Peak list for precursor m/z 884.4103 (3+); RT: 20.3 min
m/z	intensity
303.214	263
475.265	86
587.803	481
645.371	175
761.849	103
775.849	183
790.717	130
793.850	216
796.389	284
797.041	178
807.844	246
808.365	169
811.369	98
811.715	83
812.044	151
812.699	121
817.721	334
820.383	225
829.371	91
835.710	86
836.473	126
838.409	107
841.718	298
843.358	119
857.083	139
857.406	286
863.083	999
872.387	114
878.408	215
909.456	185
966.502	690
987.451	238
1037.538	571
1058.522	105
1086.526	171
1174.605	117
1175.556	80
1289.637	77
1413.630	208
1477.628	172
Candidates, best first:
- AEPRQEFEVM[Oxidation]EDHAGTYGLGDRK: good
Modifications: oxidation on M10
Mass error: +0.3 ppm
Organism: Homo sapiens
Order taken from the database: A1-E2, P3-E8, M10-E11, G15-Y17, G18-L19, G20-D21, R22-K23
Peak labels:
303.21  y2
475.27  y4
587.80  y11(2+)
645.37  y6
807.84  b13(2+)
817.72  y21(3+)
843.36  b14(2+)
863.08  p-CH4SO(3+)
878.41  p-H2O(3+)
966.50  y9
987.45  b8
1037.54  y10
1058.52  a9
1086.53  b9
1174.61  y11
1289.64  y12
1413.63  b12-CH4SO
1477.63  b12

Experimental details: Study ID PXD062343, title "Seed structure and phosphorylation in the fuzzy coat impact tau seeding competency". The sample was taken from Homo sapiens. Protease: trypsin. Measured on Orbitrap Exploris 480 (HCD).